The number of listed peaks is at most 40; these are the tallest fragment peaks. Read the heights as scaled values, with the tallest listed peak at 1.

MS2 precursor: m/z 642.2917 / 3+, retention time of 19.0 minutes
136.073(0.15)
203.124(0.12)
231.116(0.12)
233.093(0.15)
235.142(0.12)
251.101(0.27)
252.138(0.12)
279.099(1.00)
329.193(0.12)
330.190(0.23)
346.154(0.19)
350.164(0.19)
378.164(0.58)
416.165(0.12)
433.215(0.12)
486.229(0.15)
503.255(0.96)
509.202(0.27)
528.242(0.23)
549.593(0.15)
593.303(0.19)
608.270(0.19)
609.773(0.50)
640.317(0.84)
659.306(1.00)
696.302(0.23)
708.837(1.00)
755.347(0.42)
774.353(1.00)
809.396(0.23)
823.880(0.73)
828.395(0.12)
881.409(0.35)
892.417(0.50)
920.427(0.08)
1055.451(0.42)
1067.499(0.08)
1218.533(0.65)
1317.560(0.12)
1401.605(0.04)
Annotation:
503.26 y5
640.32 y6
755.35 y7
892.42 y8
1055.45 y9
528.24 y9^2+
1218.53 y10
609.77 y10^2+
659.31 y11^2+
708.84 y12^2+
774.35 y13^2+
823.88 y14^2+
881.41 y15^2+
279.10 b2
378.16 b3
509.20 b4
608.27 b5
486.23 y5-17
251.10 a2
231.12 int. VM
136.07 Imm-Y
ID: YDVMVVYYHDHPGSSR
How sure: confident
Next best: n/a
Molecular formula: C86H121N23O26S
Theoretical neutral mass: 1923.8574 Da
Protein match: Calsequestrin (casq1a, A0A8C4I898)
Protein positions: 60-75

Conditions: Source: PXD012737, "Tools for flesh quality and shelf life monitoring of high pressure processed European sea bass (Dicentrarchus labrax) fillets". The sample was obtained from Dicentrarchus labrax. The study tests how high pressure processing (600 MPa, 25 °C, 5 min) affects the quality and shelf life of European sea bass fillets stored at 2 °C, compared with unprocessed control fillets. Label-free SWATH-MS proteomics was run on pooled myofibrillar and sarcoplasmic protein extracts from control and processed fillets after short-term and long-term storage. Recorded for this sample: run type: pooled QC. Digestion protease: trypsin. The instrument in this experiment was TripleTOF 5600.